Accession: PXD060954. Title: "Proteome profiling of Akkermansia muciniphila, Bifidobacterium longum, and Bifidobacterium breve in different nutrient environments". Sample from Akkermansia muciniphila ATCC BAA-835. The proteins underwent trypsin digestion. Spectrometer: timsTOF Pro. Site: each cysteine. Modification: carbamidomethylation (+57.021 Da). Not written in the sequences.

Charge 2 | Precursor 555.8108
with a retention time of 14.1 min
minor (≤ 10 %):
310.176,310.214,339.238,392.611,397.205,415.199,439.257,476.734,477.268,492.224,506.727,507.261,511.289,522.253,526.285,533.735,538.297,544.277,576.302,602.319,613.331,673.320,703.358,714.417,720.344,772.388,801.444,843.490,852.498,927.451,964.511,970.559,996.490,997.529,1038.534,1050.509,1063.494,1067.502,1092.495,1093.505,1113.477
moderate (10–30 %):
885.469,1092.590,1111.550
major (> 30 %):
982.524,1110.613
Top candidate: KPIVEFSYK, probability 99%
Mods: none
Elemental formula: C54H83N11O14
Calculated monoisotopic mass: 1109.6121 Da
From protein: Phosphoribosylaminoimidazole-succinocarboxamide synthase (purC, B2UP00)
Protein positions: 112-120
Order taken from the database: none
Assignments: {"310.176": "y(2)", "310.214": "int(PIV)", "339.238": "b(3)", "397.205": "y(3)", "439.257": "int(PIVE)", "544.277": "y(4)", "673.320": "y(5)", "714.417": "b(6)", "772.388": "y(6)", "801.444": "b(7)", "885.469": "y(7)", "964.511": "b(8)", "982.524": "y(8)", "1110.613": "precursor"}